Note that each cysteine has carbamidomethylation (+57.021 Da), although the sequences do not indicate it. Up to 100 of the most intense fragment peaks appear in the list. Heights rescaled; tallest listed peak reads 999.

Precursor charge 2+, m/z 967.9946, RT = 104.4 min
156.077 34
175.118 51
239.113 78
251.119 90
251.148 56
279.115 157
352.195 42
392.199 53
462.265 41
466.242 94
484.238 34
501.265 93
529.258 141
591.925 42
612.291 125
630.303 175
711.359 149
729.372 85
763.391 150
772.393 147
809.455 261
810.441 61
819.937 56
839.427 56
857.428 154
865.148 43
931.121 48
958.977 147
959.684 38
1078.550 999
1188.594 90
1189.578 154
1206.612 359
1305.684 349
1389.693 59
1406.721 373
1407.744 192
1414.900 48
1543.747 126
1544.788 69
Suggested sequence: MFIHTVQPGDSLFSISR
Reliability: 99%
Mods: none
Error: +1.4 ppm
Matched intensity: 87%
Protein: Spore cortex lytic enzyme (BATR1942_00375, A0ABN3Z4V8)
Order not shown by the fragments: M1-F2, P8-D10, S11-F13, S14-S16
Peak assignments: y1 175.118; HT internal 239.113; a2 251.119; IH internal 251.148; b2 279.115; IHT internal 352.195; b3 392.199; y4 462.265; HTVQ internal 466.242; a4 501.265; b4 529.258; b5-H2O 612.291; b5 630.303; b6-H2O 711.359; b6 729.372; y14-H2O++ 763.391; y14++ 772.393; y7 809.455; y15-H2O++ 819.937; b7-H2O 839.427; b7 857.428; parent-H2O++ 958.977; y10 1078.550; y11-H2O 1188.594; y11-NH3 1189.578; y11 1206.612; y12 1305.684; y13-NH3 1389.693; y13 1406.721

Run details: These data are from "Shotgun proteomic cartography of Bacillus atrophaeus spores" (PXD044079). Sampled organism(s): Bacillus atrophaeus ATCC 9372. The sample: strain: ATCC 9372; material: spores; extract: SDS-PAGE single band, trypsin digest. Proteolytic enzyme: trypsin. The experiment used Q Exactive HF as its mass spectrometer.